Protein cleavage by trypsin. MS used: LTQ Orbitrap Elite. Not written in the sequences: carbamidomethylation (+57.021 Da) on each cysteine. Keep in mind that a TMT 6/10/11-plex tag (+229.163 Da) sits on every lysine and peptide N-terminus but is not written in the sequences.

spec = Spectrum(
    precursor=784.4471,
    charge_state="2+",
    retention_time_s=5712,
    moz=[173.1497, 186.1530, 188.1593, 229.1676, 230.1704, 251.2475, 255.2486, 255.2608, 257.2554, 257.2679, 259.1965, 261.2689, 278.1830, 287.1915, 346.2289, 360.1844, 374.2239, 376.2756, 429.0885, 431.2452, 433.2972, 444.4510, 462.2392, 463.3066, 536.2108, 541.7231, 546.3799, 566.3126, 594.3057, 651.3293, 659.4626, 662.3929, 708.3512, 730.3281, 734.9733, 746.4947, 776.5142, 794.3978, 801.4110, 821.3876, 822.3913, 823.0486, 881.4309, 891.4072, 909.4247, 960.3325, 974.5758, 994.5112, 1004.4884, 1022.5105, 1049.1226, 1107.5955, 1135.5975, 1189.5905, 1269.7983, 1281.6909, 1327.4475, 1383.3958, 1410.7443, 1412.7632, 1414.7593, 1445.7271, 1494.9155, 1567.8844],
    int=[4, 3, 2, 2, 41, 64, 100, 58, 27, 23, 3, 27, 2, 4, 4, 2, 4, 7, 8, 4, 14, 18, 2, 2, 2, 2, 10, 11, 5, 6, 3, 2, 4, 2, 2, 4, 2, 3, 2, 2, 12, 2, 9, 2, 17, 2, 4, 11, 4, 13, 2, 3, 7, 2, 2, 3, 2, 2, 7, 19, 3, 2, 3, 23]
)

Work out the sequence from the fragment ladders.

The precursor appears at m/z 784.4471 with charge 2+; its neutral mass is 1566.880 Da.

From a start of water plus a proton (19.018), the y ions read from the C-terminal end:
y1 376.2756: +357.2578 = K(+229.16)
y2 433.2972: +57.0216 = G
y3 546.3799: +113.0827 = L/I
y4 659.4626: +113.0827 = L/I
y5 746.4947: +87.0321 = S
y ion 974.5758: +228.0811 = a gap that could be M + P, or N + N
y ion 1281.6909: +307.1151 = a gap that could be C(+57.02) + F
From the last y ion to the whole peptide (MH+): 286.20 = G with the terminal +229.16

b series | from N-terminus | start H+ (1.007):
b1 287.1915: +286.1842 = G with the terminal +229.16
b2 374.2239: +87.0324 = S
b3 431.2452: +57.0213 = G
b4 594.3057: +163.0605 = Y
b5 651.3293: +57.0236 = G
b6 708.3512: +57.0219 = G
b7 822.3913: +114.0401 = N
b8 909.4247: +87.0334 = S
b9 1022.5105: +113.0858 = L/I
b10 1135.5975: +113.0870 = L/I
Last b -> MH+ - H2O (whole peptide): 414.28 = a gap that could be G + K(+229.16)

The peptide matched here is GSGYGGNSLLGK; its mass is calculated as 1566.877 Da. The mass differences alone cannot distinguish L from I.

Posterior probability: 99%
Identified fragments:
230.1704: cleaved tag
259.1965: a1
287.1915: b1
346.2289: a2
374.2239: b2
376.2756: y1
431.2452: b3
433.2972: y2
546.3799: y3
566.3126: a4
594.3057: b4
651.3293: b5
659.4626: y4
708.3512: b6
746.4947: y5
794.3978: a7
822.3913: b7
881.4309: a8
891.4072: b8-H2O
909.4247: b8
974.5758: y8
994.5112: a9
1004.4884: b9-H2O
1022.5105: b9
1107.5955: a10
1135.5975: b10
1281.6909: y11
1567.8844: precursor